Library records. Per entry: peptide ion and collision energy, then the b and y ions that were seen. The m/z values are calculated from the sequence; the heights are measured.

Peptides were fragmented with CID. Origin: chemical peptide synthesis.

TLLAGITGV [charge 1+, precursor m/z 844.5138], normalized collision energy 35
276.155 47 y3
328.223 38 b3
389.239 23 y4
399.260 43 b4
446.261 94 y5
456.282 308 b5
517.298 290 y6
569.366 999 b6
630.382 410 y7
670.413 721 b7
727.435 620 b8
743.466 3 y8

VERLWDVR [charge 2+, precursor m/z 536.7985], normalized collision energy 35
175.119 44 y1
229.118 8 b2
249.655 1 b4(2+)
274.187 743 y2
288.150 2 y4(2+)
342.695 2 b5(2+)
385.219 8 b3
389.214 9 y3
400.208 5 b6(2+)
422.743 30 y6(2+)
487.264 11 y7(2+)
498.303 8 b4
575.294 5 y4
684.383 6 b5
688.378 11 y5
799.410 999 b6
844.479 5 y6
898.478 20 b7
973.521 1 y7

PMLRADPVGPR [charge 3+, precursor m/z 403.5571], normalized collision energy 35
165.100 1 y3(2+)
175.119 27 y1
229.101 44 b2
249.646 14 b4(2+)
263.161 48 y5(2+)
272.172 15 y2
285.165 7 b5(2+)
320.674 5 y6(2+)
329.193 94 y3
342.679 999 b6(2+)
356.193 6 y7(2+)
391.205 36 b7(2+)
428.262 21 y4
434.243 12 y8(2+)
440.739 16 b8(2+)
469.250 9 b9(2+)
490.785 416 y9(2+)
498.286 10 b4
517.776 4 b10(2+)
525.314 644 y5
556.306 206 y10(2+)
569.323 9 b5
640.341 2 y6
684.350 36 b6
711.378 3 y7
781.403 22 b7
880.471 1 b8
937.492 1 b9

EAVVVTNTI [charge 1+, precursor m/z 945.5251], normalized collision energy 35
300.155 62 b3
347.193 18 y3
399.224 198 b4
448.240 78 y4
498.292 437 b5
547.309 208 y5
599.340 259 b6
646.377 167 y6
713.383 251 b7
745.445 36 y7
814.430 999 b8

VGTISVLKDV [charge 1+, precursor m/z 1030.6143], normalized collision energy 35
361.208 42 y3
371.229 21 b4
458.261 29 b5
474.292 172 y4
557.329 80 b6
573.361 48 y5
660.393 152 y6
670.413 153 b7
773.477 37 y7
798.508 215 b8
874.524 54 y8
913.535 999 b9
931.546 137 y9

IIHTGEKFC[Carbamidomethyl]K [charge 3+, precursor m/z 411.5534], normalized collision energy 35
147.113 2 y1
154.075 1 y2(2+)
227.175 77 b2
227.610 77 y3(2+)
291.657 5 y4(2+)
307.143 3 y2
326.177 1 b6(2+)
356.178 1 y5(2+)
364.234 19 b3
384.689 13 y6(2+)
390.224 6 b7(2+)
435.213 57 y7(2+)
454.212 20 y3
465.282 3 b4
503.742 999 y8(2+)
522.303 2 b5
543.774 7 b9(2+)
560.284 243 y9(2+)
582.307 5 y4
651.346 10 b6
711.349 1 y5
768.371 12 y6
779.441 1 b7
869.419 8 y7
926.509 1 b8

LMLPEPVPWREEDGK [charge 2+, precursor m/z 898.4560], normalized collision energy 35
319.161 25 y3
358.216 21 b3
448.204 13 y4
455.269 7 b4
460.217 2 y7(2+)
508.743 79 y8(2+)
558.278 4 y9(2+)
577.246 13 y5
584.311 30 b5
606.804 253 y10(2+)
610.336 1 b10(2+)
671.325 17 y11(2+)
674.858 18 b11(2+)
681.364 6 b6
719.852 999 y12(2+)
733.348 38 y6
739.379 4 b12(2+)
776.394 520 y13(2+)
780.432 88 b7
796.893 19 b13(2+)
825.403 15 b14(2+)
841.914 27 y14(2+)
919.427 9 y7
1016.480 476 y8
1063.564 12 b9
1115.548 17 y9
1212.601 397 y10
1219.666 36 b10
1341.643 31 y11
1348.708 54 b11
1438.696 246 y12
1477.751 62 b12
1551.780 15 y13
1592.778 181 b13
1649.799 12 b14
1682.821 1 y14

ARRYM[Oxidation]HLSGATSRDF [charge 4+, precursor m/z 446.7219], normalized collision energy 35
166.086 30 y1
183.108 4 b4(3+)
192.627 2 b3(2+)
219.111 1 y3(2+)
228.146 8 b2
232.120 3 b5(3+)
262.627 50 y4(2+)
274.159 5 b4(2+)
277.806 21 b6(3+)
281.113 41 y2
313.151 436 y5(2+)
315.501 100 b7(3+)
344.512 999 b8(3+)
347.676 28 b5(2+)
348.669 28 y6(2+)
363.519 303 b9(3+)
377.180 56 y7(2+)
384.247 58 b3
387.198 677 b10(3+)
413.193 30 y11(3+)
416.206 532 b6(2+)
420.696 344 y8(2+)
420.880 344 b11(3+)
437.214 210 y3
449.891 1 b12(3+)
467.547 1 y12(3+)
472.748 293 b7(2+)
477.238 36 y9(2+)
501.925 97 b13(3+)
516.264 258 b8(2+)
524.246 532 y4
540.267 197 b14(3+)
544.775 517 b9(2+)
545.767 291 y10(2+)
571.614 265 y14(3+)
580.293 665 b10(2+)
619.285 4 y11(2+)
625.294 488 y5
630.817 46 b11(2+)
694.345 14 b5
696.331 33 y6
752.383 1 b13(2+)
753.353 121 y7
809.897 1 b14(2+)
831.404 1 b6
840.385 16 y8

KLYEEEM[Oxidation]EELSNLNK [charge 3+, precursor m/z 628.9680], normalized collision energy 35
203.128 2 b3(2+)
242.186 45 b2
261.156 125 y2
288.161 8 y5(2+)
332.171 3 b5(2+)
344.703 72 y6(2+)
374.240 80 y3
396.692 5 b6(2+)
405.250 109 b3
409.224 19 y7(2+)
470.210 177 b7(2+)
473.746 41 y8(2+)
488.283 279 y4
534.292 302 b4
534.731 302 b8(2+)
547.263 119 y9(2+)
575.315 999 y5
599.253 973 b9(2+)
611.785 262 y10(2+)
655.795 673 b10(2+)
663.335 153 b5
676.306 59 y11(2+)
688.399 642 y6
699.311 282 b11(2+)
740.827 62 y12(2+)
756.332 109 b12(2+)
792.377 156 b6
812.874 509 b13(2+)
817.441 171 y7
822.359 69 y13(2+)
878.901 24 y14(2+)
939.413 116 b7
946.484 136 y8
1068.455 68 b8
1093.519 5 y9
1197.498 116 b9
1222.562 1 y10
1310.582 18 b10
1397.614 7 b11
1480.647 1 y12

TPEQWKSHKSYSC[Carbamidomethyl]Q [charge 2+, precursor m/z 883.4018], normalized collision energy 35
307.107 126 y2
328.150 33 b3
394.139 108 y3
455.198 16 y7(2+)
456.209 127 b4
557.202 117 y4
605.304 53 b10(2+)
642.288 192 b5
644.234 184 y5
655.801 52 y10(2+)
686.836 93 b11(2+)
730.352 125 b12(2+)
770.383 245 b6
772.329 563 y6
784.352 569 y12(2+)
810.367 999 b13(2+)
832.878 304 y13(2+)
857.415 102 b7
909.388 217 y7
994.474 275 b8
996.420 692 y8
1122.569 559 b9
1124.515 421 y9
1209.601 63 b10
1310.595 211 y10
1372.664 191 b11
1438.653 54 y11
1459.696 85 b12
1567.696 13 y12

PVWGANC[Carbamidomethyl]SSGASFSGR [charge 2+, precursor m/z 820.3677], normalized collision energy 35
232.140 4 y2
319.172 78 y3
383.208 71 b3
384.685 10 y8(2+)
428.201 3 y9(2+)
440.229 67 b4
466.241 102 y4
508.217 2 y10(2+)
511.266 94 b5
553.273 201 y5
565.238 18 y11(2+)
600.757 11 y12(2+)
624.310 45 y6
625.309 67 b6
629.267 19 y13(2+)
681.331 170 y7
722.307 999 y14(2+)
768.363 228 y8
771.841 69 y15(2+)
785.340 64 b7
855.396 210 y9
872.372 36 b8
959.404 29 b9
1015.426 267 y10
1016.425 78 b10
1087.463 76 b11
1129.469 368 y11
1174.495 22 b12
1200.506 130 y12
1257.528 399 y13
1321.563 31 b13
1408.595 12 b14
1443.607 176 y14
1465.616 5 b15
1542.675 11 y15

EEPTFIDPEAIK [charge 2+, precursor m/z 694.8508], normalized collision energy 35
259.092 16 b2
260.197 6 y2
331.234 5 y3
356.145 2 b3
393.224 2 y7(2+)
457.193 6 b4
460.277 3 y4
466.758 1 y8(2+)
517.282 1 y9(2+)
557.329 160 y5
565.808 999 y10(2+)
604.261 31 b5
630.330 4 y11(2+)
672.356 411 y6
717.345 41 b6
785.440 263 y7
832.372 18 b7
929.425 1 b8
932.509 81 y8
1033.556 16 y9
1058.468 2 b9
1129.505 4 b10
1130.609 95 y10
1242.589 11 b11
1259.652 1 y11

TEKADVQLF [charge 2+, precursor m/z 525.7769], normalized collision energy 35
166.086 156 y1
231.098 72 b2
273.132 2 b5(2+)
279.170 411 y2
322.666 4 b6(2+)
359.193 47 b3
386.695 148 b7(2+)
407.229 104 y3
430.230 29 b4
443.237 999 b8(2+)
475.253 6 y8(2+)
506.297 60 y4
545.257 79 b5
621.324 17 y5
644.325 164 b6
692.361 30 y6
772.384 776 b7
820.456 126 y7
885.468 360 b8
949.499 4 y8

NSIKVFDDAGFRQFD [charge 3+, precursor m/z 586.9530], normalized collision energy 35
202.082 17 b2
222.134 4 b4(2+)
281.113 92 y2
283.140 16 y4(2+)
315.166 50 b3
345.203 17 b6(2+)
356.674 50 y5(2+)
385.185 148 y6(2+)
402.716 12 b7(2+)
409.172 34 y3
420.704 94 y7(2+)
443.261 27 b4
460.230 150 b8(2+)
478.217 82 y8(2+)
495.748 226 b9(2+)
524.259 188 b10(2+)
535.731 31 y9(2+)
542.330 386 b5
565.273 537 y4
597.793 43 b11(2+)
609.265 57 y10(2+)
675.844 93 b12(2+)
689.398 42 b6
712.341 157 y5
722.846 178 y12(2+)
739.873 627 b13(2+)
769.363 360 y6
779.388 249 y13(2+)
804.425 183 b7
813.407 999 b14(2+)
822.904 57 y14(2+)
840.400 43 y7
919.452 62 b8
955.427 12 y8
990.489 90 b9
1047.510 59 b10
1070.454 1 y9